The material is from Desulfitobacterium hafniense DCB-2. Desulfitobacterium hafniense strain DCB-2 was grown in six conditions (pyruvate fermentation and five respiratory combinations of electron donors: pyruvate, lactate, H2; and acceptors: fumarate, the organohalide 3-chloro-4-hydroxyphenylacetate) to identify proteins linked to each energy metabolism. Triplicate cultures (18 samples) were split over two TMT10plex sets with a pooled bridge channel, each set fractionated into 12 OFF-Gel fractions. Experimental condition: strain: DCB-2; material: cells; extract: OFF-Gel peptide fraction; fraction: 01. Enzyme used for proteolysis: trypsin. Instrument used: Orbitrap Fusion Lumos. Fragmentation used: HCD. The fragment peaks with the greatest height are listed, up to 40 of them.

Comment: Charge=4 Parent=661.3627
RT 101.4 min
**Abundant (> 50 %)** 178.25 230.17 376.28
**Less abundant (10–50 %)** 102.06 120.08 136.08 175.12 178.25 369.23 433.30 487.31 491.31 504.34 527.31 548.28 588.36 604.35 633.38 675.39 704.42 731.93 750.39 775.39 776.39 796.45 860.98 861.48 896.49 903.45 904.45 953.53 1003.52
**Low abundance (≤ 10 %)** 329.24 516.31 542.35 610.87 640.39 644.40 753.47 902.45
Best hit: [TMT6plex]-VYEELK[TMT6plex]ELEEAM[Oxidation]AEQK[TMT6plex]
How sure: 99%
Mods: a TMT 6/10/11-plex tag on the N-terminus, a TMT 6/10/11-plex tag on K6, oxidation on M12 and a TMT 6/10/11-plex tag on K16
Precursor mass error: +3.3 ppm
Share of listed intensity explained: 50%
Bond coverage: 12 of 15
Organism: Desulfitobacterium hafniense
Order not shown by the fragments: Y2-E4, L5-K6
Marked peaks:
  376.28 y1
  504.34 y2
  633.38 y3
  704.42 y4
  329.24 b1
  750.39 b4
  610.87 b6++
  675.39 b7++
  731.93 b8++
  796.45 b9++
  860.98 b10++
  896.49 b11++
  487.31 y2-NH3
  102.06 imm(E)
  136.08 imm(Y)
  230.17 intact tag